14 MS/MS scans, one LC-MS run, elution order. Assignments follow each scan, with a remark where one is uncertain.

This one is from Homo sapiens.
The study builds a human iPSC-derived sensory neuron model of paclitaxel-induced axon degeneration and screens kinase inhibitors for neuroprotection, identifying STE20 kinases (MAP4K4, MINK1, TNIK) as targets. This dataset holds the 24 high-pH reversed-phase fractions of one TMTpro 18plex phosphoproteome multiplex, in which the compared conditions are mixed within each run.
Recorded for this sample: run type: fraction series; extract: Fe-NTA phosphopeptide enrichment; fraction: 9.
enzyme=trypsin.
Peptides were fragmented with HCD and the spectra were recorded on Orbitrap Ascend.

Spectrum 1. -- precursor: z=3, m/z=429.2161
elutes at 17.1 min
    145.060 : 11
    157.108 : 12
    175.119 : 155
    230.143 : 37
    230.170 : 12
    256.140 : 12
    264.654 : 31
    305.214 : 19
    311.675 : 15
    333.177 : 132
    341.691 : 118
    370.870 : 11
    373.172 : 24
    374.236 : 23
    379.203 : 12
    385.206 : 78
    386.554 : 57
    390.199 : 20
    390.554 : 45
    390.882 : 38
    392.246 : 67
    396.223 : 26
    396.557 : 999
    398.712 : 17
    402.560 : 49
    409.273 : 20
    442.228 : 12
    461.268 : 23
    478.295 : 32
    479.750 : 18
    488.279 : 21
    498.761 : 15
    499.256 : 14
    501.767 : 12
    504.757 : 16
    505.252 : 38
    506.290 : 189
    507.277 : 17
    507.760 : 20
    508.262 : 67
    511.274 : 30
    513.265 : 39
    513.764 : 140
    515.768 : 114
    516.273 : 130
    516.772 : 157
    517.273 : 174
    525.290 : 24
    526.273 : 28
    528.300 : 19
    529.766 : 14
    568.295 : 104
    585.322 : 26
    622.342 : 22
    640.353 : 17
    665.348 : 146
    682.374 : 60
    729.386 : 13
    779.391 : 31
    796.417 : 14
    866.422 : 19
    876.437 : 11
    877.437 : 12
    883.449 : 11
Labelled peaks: 175.119 is y1 +R, 230.143 is y3++ +QR, 392.246 is b1 +[TMTpro]-S, 506.290 is b2 +N, 157.108 is y1-H2O, 528.300 is y4-H3PO4, 264.654 is y4-H3PO4++, 682.374 is y6-H3PO4, 341.691 is y6-H3PO4++, 796.417 is y7-H3PO4, 398.712 is y7-H3PO4++, 488.279 is b2-H2O, 585.322 is b3-H2O, 729.386 is b5-H3PO4, 507.277 is b7-H3PO4++, 478.295 is a2, 396.557 is parent-H3PO4+++, 305.214 is whole tag
Peptide: [TMTpro]-SNPGS[Phospho]QRR
Estimated confidence: 80%
Alternative assignments: something unlisted, probability 20%

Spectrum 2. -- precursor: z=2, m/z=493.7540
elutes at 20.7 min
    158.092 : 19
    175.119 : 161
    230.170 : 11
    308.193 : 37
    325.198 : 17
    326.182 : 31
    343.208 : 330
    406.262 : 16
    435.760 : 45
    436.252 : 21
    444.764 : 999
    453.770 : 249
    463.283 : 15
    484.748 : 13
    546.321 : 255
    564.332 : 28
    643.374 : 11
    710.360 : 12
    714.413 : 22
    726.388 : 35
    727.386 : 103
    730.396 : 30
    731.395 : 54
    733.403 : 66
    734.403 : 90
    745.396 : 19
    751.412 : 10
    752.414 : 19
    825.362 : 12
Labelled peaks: no ion series assigned
Peptide: unknown

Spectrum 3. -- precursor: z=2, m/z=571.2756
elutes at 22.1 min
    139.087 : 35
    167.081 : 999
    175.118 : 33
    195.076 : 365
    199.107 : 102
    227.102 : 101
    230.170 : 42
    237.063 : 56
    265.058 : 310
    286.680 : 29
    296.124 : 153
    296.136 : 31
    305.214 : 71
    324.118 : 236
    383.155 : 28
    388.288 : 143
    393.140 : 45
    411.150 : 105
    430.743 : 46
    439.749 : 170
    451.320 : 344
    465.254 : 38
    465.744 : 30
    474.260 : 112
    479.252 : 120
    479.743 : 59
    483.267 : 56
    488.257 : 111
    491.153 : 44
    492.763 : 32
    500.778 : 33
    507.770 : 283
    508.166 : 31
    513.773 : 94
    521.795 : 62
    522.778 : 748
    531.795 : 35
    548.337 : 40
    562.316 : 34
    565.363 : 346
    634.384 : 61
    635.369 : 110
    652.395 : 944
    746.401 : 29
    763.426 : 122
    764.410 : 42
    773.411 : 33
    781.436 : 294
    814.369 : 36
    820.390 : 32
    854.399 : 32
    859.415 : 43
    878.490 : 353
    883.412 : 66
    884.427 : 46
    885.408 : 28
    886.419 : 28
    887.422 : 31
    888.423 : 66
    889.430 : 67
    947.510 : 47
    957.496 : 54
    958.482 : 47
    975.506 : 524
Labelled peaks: no ion series assigned
Peptide: unassigned

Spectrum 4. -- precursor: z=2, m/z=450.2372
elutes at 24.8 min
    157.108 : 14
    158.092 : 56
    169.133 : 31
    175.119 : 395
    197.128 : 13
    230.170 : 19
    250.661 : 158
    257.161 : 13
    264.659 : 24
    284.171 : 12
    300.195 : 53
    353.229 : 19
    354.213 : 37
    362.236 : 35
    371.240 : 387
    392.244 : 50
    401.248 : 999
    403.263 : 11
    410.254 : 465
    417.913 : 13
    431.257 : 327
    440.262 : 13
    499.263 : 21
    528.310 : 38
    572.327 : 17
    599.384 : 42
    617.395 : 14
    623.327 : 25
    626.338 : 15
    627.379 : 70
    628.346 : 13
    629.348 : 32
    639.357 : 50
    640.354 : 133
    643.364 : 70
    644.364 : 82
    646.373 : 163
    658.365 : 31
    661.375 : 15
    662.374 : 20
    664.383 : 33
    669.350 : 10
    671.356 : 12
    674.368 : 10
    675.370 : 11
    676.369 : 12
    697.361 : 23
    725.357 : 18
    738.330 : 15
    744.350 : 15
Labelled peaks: no ion series assigned
Peptide: none found

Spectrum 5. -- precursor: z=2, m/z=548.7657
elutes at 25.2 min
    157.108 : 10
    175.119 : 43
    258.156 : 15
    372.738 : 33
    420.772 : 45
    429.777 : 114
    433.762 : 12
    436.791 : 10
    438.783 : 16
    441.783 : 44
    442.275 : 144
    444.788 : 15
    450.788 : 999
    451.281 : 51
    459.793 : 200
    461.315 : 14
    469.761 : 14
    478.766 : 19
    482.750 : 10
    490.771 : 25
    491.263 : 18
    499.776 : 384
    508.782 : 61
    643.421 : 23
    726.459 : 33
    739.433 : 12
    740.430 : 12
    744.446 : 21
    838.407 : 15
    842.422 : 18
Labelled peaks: no ion series assigned
Peptide: none found

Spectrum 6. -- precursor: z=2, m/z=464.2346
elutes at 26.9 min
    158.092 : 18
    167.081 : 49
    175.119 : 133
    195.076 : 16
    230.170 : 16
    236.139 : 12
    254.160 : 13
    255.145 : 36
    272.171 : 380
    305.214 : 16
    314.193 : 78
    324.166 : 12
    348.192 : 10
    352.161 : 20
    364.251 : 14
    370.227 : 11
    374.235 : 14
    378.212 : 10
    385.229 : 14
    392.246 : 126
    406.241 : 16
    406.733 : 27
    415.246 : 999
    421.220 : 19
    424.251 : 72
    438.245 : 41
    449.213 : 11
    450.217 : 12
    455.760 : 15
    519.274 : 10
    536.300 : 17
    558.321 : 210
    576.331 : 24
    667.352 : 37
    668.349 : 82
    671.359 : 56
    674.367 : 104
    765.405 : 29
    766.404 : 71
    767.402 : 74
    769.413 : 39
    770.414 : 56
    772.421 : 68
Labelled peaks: no ion series assigned
Peptide: no peptide assigned

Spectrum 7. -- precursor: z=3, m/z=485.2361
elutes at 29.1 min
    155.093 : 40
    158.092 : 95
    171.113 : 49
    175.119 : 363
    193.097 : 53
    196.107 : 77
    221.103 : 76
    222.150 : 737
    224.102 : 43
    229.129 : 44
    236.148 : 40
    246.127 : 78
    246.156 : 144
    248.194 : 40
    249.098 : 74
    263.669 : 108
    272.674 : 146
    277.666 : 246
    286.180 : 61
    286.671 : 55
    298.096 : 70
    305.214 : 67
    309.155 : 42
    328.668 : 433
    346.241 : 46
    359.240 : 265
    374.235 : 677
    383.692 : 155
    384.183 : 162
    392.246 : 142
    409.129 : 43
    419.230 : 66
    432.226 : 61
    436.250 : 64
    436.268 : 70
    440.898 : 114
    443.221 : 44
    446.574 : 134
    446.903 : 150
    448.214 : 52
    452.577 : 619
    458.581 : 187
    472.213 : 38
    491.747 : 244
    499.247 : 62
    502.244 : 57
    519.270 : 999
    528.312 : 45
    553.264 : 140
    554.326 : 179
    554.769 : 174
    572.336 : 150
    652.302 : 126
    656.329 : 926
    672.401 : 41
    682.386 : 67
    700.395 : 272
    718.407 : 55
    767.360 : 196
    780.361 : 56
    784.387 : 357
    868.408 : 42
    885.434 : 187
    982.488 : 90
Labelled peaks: no ion series assigned
Peptide: unassigned

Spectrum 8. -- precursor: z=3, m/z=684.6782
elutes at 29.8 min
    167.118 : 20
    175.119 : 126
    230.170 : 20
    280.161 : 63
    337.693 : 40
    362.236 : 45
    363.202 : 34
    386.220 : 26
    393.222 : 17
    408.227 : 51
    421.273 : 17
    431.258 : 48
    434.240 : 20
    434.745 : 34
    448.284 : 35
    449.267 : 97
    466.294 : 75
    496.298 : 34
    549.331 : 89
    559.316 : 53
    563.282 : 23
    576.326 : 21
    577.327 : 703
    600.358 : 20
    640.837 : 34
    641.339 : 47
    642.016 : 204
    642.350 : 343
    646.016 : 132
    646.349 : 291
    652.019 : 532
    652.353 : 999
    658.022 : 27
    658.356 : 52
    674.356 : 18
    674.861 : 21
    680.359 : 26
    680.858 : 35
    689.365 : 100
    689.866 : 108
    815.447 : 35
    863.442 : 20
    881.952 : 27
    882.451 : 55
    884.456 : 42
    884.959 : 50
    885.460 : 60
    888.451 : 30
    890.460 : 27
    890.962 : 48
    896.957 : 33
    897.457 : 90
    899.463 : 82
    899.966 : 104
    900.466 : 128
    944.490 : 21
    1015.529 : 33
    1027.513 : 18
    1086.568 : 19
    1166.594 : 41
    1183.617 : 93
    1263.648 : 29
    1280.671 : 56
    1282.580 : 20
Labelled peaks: 175.119 is y1 +R, 362.236 is b1 +[TMTpro]-G, 449.267 is b2 +S, 577.327 is b3 +Q, 600.358 is y5-H3PO4, 815.447 is y7-H3PO4, 408.227 is y7-H3PO4++, 944.490 is y8-H3PO4, 1015.529 is y9-H3PO4, 1086.568 is y10-H3PO4, 1183.617 is y11-H3PO4, 1280.671 is y12-H3PO4, 640.837 is y12-H3PO4++, 689.365 is y13-H3PO4++, 431.258 is b2-H2O, 559.316 is b3-H2O, 890.460 is b15-H3PO4++, 421.273 is a2, 549.331 is a3, 652.019 is parent-H3PO4+++, 363.202 is internal PPPA, 434.240 is internal PPPAA, 563.282 is internal PPPAAE, 641.339 is y12-H3PO4++ 13C, 652.353 is parent-H3PO4+++ 13C, 689.866 is y13-H3PO4++ 13C, 890.962 is b15-H3PO4++ 13C
Peptide: [TMTpro]-GSQPPPAAESQSS[Phospho]LRR
Estimated confidence: 50%
Alternative assignments: [TMTpro]-GSQPPPAAESQS[Phospho]SLRR, probability 40%; [TMTpro]-GSQPPPAAES[Phospho]QSSLRR, probability 5%
Localization is not certain.
Species: Homo sapiens

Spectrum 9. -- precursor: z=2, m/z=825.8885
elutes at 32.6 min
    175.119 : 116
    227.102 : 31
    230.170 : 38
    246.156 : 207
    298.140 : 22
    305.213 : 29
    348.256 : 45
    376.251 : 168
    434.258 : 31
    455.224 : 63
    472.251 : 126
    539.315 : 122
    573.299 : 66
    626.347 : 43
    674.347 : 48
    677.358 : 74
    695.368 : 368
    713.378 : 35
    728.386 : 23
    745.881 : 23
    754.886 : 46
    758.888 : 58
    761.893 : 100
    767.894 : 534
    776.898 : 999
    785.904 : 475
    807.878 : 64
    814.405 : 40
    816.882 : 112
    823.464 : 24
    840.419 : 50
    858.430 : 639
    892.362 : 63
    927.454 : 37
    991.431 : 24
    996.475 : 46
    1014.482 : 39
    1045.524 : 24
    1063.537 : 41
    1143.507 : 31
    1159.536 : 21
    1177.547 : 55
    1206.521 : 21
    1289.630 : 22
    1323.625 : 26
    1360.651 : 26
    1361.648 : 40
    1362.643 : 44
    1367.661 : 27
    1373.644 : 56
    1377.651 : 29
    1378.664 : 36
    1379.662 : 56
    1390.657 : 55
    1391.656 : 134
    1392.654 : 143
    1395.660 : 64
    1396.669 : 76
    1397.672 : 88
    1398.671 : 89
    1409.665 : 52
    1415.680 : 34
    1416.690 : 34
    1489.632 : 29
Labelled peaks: 175.119 is y1 +R, 246.156 is y2 +A, 472.251 is y4 +PE, 573.299 is y5 +T, 674.347 is y6 +T, 858.430 is y8 +PS, 376.251 is b1 +[TMTpro]-A, 539.315 is b2 +Y, 626.347 is b3 +S, 455.224 is y4-NH3, 840.419 is y8-H2O, 927.454 is y9-H3PO4, 1014.482 is y10-H3PO4, 1177.547 is y11-H3PO4, 695.368 is b4-H3PO4, 348.256 is a1, 776.898 is parent-H3PO4++, 816.882 is parent-H2O++, 227.102 is internal PE, 298.140 is internal PEA, 305.213 is whole tag
Peptide: [TMTpro]-AYSS[Phospho]PSTTPEAR
Estimated confidence: 95%
Modified residues: a TMTpro tag on the N-terminus and phosphorylation on S4; Explained intensity: 53%; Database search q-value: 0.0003; Species: Homo sapiens; Residues the ladder does not order: P5-S6, P9-E10

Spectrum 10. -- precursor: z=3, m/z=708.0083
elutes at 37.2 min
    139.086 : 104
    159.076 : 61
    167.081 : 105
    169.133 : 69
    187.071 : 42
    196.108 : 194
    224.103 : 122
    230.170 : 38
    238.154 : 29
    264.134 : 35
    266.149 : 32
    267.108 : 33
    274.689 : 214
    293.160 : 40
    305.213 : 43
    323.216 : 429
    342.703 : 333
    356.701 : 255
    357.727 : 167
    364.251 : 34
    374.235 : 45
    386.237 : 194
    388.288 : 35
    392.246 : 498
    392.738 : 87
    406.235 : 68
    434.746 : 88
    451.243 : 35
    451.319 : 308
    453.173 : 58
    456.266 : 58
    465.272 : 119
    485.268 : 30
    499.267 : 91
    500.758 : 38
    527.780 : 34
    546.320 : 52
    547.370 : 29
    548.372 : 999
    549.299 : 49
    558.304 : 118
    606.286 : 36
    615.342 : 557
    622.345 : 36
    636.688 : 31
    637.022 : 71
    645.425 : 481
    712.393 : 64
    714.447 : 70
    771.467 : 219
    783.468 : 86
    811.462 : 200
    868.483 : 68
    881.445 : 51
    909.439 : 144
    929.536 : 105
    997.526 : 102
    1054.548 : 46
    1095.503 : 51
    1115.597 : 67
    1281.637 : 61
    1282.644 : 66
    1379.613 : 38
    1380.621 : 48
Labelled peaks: 451.319 is y1 +K[TMTpro], 548.372 is y2 +P, 274.689 is y2++, 645.425 is y3 +P, 323.216 is y3++, 392.246 is b1 +[TMTpro]-S, 546.320 is b3 +PG, 909.439 is b6 +S[Phospho]PV, 1095.503 is b8 +GE, 714.447 is y4-H3PO4, 357.727 is y4-H3PO4++, 771.467 is y5-H3PO4, 386.237 is y5-H3PO4++, 929.536 is y7-H3PO4, 465.272 is y7-H3PO4++, 1115.597 is y9-H3PO4, 558.304 is y9-H3PO4++, 615.342 is b4-H3PO4, 712.393 is b5-H3PO4, 811.462 is b6-H3PO4, 868.483 is b7-H3PO4, 997.526 is b8-H3PO4, 1054.548 is b9-H3PO4, 1379.613 is b12-H3PO4, 364.251 is a1, 881.445 is a6, 159.076 is internal GT, 187.071 is internal GE, 305.213 is whole tag, 1380.621 is b12-H3PO4 13C
Peptide: [TMTpro]-SPGS[Phospho]PVGEGTGS[Phospho]PPK[TMTpro]
Estimated confidence: 99%
Modified residues: a TMTpro tag on the N-terminus, phosphorylation on S4, phosphorylation on S12 and a TMTpro tag on K15; Explained intensity: 69%; Species: Homo sapiens; Residues the ladder does not order: P2-G3, S4-V6, G7-E8, G9-S12

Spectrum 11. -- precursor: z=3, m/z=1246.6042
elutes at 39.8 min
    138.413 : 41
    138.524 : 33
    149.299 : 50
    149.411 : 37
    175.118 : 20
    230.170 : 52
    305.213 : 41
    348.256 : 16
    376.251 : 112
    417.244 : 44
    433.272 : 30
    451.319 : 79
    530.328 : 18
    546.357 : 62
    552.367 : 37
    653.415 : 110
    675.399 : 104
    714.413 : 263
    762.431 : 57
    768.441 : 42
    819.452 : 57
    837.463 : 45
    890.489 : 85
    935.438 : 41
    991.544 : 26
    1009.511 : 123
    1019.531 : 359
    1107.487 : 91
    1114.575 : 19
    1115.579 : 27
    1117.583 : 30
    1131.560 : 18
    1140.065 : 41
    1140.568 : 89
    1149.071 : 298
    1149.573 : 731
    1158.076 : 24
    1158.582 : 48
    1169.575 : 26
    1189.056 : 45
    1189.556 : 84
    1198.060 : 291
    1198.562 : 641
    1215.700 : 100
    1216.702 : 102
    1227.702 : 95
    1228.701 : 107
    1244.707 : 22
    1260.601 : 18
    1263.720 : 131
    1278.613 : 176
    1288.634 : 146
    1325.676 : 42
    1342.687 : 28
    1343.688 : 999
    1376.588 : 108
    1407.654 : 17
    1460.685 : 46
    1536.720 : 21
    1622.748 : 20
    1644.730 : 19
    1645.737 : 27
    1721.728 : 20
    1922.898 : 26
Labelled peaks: no ion series assigned
Peptide: none found

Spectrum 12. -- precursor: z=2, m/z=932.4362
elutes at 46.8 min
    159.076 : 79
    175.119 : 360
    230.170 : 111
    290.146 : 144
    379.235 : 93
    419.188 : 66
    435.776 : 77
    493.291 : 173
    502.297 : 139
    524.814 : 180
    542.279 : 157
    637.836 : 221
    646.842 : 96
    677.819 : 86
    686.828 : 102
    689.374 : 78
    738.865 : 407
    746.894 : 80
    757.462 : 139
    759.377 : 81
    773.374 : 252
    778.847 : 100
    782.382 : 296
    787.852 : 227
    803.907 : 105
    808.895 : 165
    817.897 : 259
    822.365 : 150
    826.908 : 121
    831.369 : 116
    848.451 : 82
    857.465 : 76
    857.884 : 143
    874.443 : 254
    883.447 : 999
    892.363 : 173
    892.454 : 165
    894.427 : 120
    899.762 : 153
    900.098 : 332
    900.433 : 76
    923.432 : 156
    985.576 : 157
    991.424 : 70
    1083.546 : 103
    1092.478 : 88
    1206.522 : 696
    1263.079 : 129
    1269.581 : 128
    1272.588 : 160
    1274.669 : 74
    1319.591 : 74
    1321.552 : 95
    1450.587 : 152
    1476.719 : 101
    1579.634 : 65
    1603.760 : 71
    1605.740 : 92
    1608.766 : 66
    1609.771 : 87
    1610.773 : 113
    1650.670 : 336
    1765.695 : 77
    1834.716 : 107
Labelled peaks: no ion series assigned
Peptide: no peptide assigned

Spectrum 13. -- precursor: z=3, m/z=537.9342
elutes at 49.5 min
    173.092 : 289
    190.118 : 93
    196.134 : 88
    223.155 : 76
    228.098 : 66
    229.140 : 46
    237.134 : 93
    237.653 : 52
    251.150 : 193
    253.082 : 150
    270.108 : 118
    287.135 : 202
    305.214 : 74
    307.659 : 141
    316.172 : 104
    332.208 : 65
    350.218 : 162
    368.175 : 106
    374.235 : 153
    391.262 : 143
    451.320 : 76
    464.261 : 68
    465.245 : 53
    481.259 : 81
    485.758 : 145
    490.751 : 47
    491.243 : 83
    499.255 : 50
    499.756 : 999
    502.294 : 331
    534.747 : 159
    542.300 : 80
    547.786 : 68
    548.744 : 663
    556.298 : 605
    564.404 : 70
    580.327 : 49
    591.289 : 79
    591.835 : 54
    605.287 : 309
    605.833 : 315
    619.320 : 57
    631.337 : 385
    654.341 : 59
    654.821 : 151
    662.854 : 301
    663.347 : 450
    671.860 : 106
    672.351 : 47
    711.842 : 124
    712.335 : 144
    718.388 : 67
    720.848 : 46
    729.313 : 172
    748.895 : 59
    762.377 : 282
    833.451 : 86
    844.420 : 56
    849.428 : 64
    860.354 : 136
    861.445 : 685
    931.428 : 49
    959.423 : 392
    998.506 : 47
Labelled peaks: no ion series assigned
Peptide: no peptide assigned

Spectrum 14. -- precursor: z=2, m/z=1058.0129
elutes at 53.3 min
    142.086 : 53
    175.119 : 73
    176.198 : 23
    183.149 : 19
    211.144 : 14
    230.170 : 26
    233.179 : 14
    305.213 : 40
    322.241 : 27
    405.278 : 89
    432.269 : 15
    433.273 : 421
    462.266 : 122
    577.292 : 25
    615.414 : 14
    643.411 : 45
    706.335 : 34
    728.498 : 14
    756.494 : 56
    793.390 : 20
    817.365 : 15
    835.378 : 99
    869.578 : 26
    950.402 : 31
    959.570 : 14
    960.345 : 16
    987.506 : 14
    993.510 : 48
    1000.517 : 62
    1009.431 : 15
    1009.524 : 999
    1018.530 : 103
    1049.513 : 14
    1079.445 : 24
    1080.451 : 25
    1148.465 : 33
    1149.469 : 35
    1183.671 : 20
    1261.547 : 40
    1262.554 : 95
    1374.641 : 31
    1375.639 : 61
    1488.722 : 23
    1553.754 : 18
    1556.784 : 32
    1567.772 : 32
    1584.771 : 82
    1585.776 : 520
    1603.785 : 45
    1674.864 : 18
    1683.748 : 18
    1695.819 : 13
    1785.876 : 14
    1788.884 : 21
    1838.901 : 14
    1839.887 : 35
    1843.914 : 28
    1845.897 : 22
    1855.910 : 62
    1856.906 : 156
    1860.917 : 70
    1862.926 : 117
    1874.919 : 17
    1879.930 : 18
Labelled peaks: no ion series assigned
Peptide: unidentified